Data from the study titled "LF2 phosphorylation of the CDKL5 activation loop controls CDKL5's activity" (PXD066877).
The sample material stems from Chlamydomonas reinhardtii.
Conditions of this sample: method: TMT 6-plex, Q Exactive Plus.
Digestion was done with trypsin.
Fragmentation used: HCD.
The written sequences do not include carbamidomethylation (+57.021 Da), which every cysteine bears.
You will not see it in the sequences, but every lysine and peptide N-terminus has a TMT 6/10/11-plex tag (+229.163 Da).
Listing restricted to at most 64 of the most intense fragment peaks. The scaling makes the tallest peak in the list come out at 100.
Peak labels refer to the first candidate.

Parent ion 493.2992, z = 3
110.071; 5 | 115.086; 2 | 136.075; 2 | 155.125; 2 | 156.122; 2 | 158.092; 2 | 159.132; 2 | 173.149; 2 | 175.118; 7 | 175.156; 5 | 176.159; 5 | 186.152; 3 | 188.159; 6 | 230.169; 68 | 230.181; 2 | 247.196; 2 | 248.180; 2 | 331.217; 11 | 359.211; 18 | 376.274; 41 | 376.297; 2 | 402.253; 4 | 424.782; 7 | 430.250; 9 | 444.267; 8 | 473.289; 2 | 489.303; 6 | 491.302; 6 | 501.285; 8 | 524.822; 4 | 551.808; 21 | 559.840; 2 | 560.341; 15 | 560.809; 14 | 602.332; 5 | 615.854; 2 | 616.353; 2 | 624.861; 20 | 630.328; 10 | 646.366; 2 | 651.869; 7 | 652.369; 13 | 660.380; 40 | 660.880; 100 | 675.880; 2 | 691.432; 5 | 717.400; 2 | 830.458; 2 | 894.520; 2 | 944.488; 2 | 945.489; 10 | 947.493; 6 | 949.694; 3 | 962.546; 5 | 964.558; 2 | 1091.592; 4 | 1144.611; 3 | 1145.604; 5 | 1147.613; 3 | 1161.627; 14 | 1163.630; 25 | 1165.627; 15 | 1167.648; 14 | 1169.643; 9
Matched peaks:
mz,ion
376.274,y1
491.302,y2
424.782,y3++
489.303,y4++
524.822,y5++
560.341,y6++
359.211,b1
430.250,b2
501.285,b3
630.328,b4
551.808,b6++
331.217,a1
402.253,a2
473.289,a3
602.332,a4
230.169,intact tag
Interpretation: EAAEKDK [99%]
PTMs: only the fixed ones | Molecular formula: C56[13C]12H115N12[15N]3O20 | Theoretical neutral mass: 1476.8756 Da | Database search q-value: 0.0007 | Precursor neutral mass: 1476.876 Da | Order not fixed by the main ion series: none